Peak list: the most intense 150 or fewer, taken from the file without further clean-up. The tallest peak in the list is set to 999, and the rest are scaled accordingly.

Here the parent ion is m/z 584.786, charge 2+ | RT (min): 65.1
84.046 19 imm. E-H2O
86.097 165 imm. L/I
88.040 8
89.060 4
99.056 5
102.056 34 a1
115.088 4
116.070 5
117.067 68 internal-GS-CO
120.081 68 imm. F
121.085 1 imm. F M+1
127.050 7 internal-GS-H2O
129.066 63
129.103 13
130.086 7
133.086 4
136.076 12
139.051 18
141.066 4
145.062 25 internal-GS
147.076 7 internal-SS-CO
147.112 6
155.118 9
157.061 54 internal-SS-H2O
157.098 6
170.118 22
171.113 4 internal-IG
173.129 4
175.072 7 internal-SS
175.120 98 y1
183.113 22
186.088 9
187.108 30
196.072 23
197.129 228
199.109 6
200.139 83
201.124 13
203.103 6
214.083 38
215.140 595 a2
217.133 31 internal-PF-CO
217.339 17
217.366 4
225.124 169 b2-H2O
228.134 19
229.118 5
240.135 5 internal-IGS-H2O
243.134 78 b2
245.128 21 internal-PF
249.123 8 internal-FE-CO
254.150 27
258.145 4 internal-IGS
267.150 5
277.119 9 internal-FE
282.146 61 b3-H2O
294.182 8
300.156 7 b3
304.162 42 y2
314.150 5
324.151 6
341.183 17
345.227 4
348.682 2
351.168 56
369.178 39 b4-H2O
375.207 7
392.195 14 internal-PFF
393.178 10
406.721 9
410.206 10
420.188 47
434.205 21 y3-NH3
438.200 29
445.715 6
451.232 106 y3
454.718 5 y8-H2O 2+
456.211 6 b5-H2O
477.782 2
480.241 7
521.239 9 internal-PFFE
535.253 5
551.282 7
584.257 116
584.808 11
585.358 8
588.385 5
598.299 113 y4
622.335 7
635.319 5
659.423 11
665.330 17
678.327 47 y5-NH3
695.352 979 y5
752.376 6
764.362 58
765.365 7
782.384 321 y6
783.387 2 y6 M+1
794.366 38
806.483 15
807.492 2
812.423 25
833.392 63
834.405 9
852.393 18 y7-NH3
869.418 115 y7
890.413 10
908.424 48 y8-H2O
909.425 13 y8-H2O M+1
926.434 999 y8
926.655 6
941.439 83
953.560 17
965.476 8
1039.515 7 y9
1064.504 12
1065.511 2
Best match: EIGSSPFFER
Estimated confidence: 99%
Modified residues: none; Formula: C53H77N13O17; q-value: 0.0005; From protein: Leupaxin (LPXN, O60711); Order not fixed by the main ion series: none

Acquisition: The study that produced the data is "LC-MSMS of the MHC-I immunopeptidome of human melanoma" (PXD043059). Organism of origin: Homo sapiens. No protease was added before measurement. Data acquired on orbitrap.